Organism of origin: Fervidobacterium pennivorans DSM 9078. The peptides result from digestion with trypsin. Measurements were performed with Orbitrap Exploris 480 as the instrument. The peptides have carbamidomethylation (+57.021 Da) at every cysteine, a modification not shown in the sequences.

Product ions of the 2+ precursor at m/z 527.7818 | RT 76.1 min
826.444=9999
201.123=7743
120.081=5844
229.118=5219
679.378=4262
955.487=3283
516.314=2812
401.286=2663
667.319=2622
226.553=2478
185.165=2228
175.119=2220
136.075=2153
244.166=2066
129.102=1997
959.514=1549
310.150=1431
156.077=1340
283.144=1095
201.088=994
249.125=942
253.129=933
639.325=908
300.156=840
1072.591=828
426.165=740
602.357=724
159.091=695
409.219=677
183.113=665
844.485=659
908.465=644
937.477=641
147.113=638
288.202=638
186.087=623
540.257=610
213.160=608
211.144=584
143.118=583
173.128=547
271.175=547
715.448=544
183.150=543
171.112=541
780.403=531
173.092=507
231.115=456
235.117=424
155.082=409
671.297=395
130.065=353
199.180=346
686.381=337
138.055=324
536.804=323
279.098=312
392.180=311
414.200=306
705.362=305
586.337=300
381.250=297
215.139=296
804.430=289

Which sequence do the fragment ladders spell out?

The precursor sits at m/z 527.7818 with charge 2+, so the neutral mass is 1053.549 Da.

With water plus a proton (19.018) as the starting point, the y ladder from the C-terminus reads:
y1 175.119: +156.101 = R
y2 288.202: +113.083 = L/I
y3 401.286: +113.084 = L/I
y4 516.314: +115.028 = D
y5 679.378: +163.064 = Y
y6 826.444: +147.066 = F
y7 955.487: +129.043 = E
From the last y ion to the whole peptide (MH+): 99.07 = V

The matched peptide reads VEFYDIIR and has a calculated mass of 1053.549 Da. Caveat: nothing in these steps tells L from I.

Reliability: almost certain
Assignments: 120.08: Imm-F; 136.08: Imm-Y; 175.12: y1; 201.12: a2; 229.12: b2; 271.18: y2-NH3; 279.10: internal-YD; 288.20: y2; 392.18: internal-YDI; 401.29: y3; 426.17: internal-FYD; 516.31: y4; 679.38: y5; 826.44: y6; 937.48: y7-H2O; 955.49: y7
Further peaks fit a co-eluting peptide: LVAEVIDELGIREK, charge 3, m/z 528.64; its peaks: 147.11: y1; 213.16: b2; 602.36: y5; 715.45: y6; 844.49: y7; 959.51: y8; 1072.59: y9